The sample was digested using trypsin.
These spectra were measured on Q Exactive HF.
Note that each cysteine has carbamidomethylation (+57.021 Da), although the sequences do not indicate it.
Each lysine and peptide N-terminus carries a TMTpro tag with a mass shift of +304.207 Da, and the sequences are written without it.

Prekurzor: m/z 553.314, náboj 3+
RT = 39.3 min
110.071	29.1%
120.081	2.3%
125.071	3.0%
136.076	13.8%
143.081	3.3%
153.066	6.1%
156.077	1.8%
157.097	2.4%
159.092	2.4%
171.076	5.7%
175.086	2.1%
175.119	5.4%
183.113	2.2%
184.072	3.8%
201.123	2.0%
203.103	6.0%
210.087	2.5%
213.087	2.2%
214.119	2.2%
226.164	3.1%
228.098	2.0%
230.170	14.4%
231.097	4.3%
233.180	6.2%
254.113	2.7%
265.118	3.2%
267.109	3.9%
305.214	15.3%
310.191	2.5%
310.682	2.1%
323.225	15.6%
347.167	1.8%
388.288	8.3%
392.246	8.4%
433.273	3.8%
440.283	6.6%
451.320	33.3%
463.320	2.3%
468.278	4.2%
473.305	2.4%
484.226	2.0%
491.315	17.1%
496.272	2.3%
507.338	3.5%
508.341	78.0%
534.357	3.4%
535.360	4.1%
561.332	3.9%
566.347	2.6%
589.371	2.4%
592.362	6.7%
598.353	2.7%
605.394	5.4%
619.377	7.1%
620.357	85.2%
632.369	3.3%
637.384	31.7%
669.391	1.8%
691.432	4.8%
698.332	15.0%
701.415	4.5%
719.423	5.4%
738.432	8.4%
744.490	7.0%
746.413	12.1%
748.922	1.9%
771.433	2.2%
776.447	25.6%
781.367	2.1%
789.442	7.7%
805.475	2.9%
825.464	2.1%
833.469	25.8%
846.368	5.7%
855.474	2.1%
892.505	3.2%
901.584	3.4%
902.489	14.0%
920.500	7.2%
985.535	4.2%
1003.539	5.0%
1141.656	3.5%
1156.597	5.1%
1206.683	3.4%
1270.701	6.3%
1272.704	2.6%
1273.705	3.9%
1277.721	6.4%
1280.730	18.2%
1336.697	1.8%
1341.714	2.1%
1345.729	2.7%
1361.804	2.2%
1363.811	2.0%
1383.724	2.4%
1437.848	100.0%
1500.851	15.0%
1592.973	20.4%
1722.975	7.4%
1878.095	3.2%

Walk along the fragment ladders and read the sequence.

A precursor at m/z 553.314 with charge 3+ means a neutral mass of 1656.920 Da.

y ladder (C-terminus first), start = water + proton (19.018):
y1 451.320: +432.302 = K(+304.21)
y2 508.341: +57.021 = G
y3 637.384: +129.043 = E
y4 738.432: +101.048 = T
y5 825.464: +87.032 = S
Spacing between the final y ion and MH+: 832.46 = a gap that this step does not resolve

With a proton (1.007) as the starting point, the b ladder from the N-terminus reads:
b1 392.246: +391.239 = S with the terminal +304.21
b2 491.315: +99.069 = V
b3 620.357: +129.042 = E
b4 719.423: +99.066 = V
b5 776.447: +57.024 = G
b6 833.469: +57.022 = G
b7 920.500: +87.031 = S

Matched to SVEVGGSTEGK, 1656.918 Da calc.

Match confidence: near certain
Peak annotations: 451.320 -> y_1; 226.164 -> y_1 2+; 508.341 -> y_2; 637.384 -> y_3; 738.432 -> y_4; 825.464 -> y_5; 392.246 -> b_1; 491.315 -> b_2; 620.357 -> b_3; 719.423 -> b_4; 776.447 -> b_5; 833.469 -> b_6; 920.500 -> b_7; 619.377 -> y_3-H2O; 310.191 -> y_3-H2O 2+; 310.682 -> y_3-NH3 2+; 473.305 -> b_2-H2O; 701.415 -> b_4-H2O; 902.489 -> b_7-H2O; 1003.539 -> b_8-H2O; 463.320 -> a_2; 592.362 -> a_3; 691.432 -> a_4; 805.475 -> a_6; 892.505 -> a_7; 157.097 -> VG internal; 203.103 -> TE-CO internal; 213.087 -> TE-H2O internal; 214.119 -> VGG internal; 231.097 -> TE internal; 305.214 -> tag ion